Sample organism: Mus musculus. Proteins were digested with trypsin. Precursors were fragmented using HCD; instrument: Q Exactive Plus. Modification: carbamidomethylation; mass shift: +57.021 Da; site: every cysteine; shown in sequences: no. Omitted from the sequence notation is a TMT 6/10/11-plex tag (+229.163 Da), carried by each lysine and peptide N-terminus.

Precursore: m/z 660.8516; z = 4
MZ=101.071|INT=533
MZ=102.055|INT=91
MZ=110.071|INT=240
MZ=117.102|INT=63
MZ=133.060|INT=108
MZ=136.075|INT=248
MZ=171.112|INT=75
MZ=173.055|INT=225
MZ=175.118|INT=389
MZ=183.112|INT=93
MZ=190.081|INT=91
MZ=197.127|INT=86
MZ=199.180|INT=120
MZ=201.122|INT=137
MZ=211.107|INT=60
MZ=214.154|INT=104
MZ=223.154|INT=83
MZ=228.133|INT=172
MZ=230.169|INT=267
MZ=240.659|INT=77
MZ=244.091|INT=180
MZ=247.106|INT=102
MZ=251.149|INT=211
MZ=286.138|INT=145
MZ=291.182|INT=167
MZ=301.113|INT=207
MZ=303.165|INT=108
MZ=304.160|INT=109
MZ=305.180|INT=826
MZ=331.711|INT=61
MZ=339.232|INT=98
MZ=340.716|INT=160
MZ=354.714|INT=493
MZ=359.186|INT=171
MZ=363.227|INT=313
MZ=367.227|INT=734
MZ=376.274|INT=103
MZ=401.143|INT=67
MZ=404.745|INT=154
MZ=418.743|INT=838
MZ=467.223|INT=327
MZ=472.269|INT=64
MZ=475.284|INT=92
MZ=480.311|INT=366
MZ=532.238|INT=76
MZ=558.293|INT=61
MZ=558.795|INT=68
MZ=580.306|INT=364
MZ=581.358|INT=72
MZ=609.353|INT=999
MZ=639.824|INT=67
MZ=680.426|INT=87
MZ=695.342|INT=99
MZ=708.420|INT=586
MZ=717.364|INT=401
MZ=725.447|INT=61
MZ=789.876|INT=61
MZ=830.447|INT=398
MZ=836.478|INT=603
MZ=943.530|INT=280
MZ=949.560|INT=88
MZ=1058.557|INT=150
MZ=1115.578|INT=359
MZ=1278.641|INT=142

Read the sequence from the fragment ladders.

The 4+ precursor at m/z 660.8516 corresponds to a neutral mass of 2639.377 Da.

y series | from C-terminus | start H2O + H+ (19.018):
y1 175.118: +156.100 = R
y2 304.160: +129.042 = E
y3 467.223: +163.063 = Y
y4 580.306: +113.083 = L/I
y5 717.364: +137.058 = H
y6 830.447: +113.083 = L/I
y7 943.530: +113.083 = L/I
y8 1058.557: +115.027 = perhaps D
y9 1115.578: +57.021 = G
y10 1278.641: +163.063 = Y
Going from the last y ion to the whole peptide (MH+): 1361.74 = a gap of unknown composition

Start at 1.007 (a proton) and follow the b series from the N-terminus:
b1 367.227: +366.220 = H with the terminal +229.16
b2 480.311: +113.084 = L/I
b3 609.353: +129.042 = E
b4 708.420: +99.067 = V
b5 836.478: +128.058 = Q
b6 949.560: +113.082 = L/I

b 949.560 plus y 1278.641 differs from the neutral mass plus two protons by 413.19 = a gap of unknown composition

Result: HLEVQL[gap 413.19]YG[gap 115.027]LLHLYER, incomplete where a mass is shown. I and L are not distinguished.

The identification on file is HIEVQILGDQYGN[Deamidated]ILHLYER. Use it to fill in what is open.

LGDQ weighs 413.191, for the gap of 413.19.
N[Deamidated] weighs 115.027, for the gap of 115.027.
Whole peptide: calculated 2639.391 Da, measured 2639.377.

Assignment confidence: 0.99
Interpreted peaks: {"101.07": "immonium Q", "102.06": "immonium E", "110.07": "immonium H", "136.08": "immonium Y", "171.11": "internal LG", "173.06": "internal GD", "175.12": "y1+", "223.15": "internal LH-CO", "228.13": "internal VQ", "230.17": "whole tag", "240.66": "b2++", "244.09": "internal DQ", "251.15": "internal LH", "286.14": "internal LGD", "301.11": "internal GDQ", "304.16": "y2+", "305.18": "b3++", "339.23": "a1+", "354.71": "b4++", "359.19": "y5++", "367.23": "b1+", "418.74": "b5++", "467.22": "y3+", "472.27": "y7++", "475.28": "b6++", "480.31": "b2+", "558.29": "y9++", "558.80": "y9++ isotope", "580.31": "y4+", "581.36": "a3+", "609.35": "b3+", "639.82": "y10++", "680.43": "a4+", "695.34": "y11-NH3++", "708.42": "b4+", "717.36": "y5+", "789.88": "y13++", "830.45": "y6+", "836.48": "b5+", "943.53": "y7+", "949.56": "b6+", "1058.56": "y8+", "1115.58": "y9+", "1278.64": "y10+"}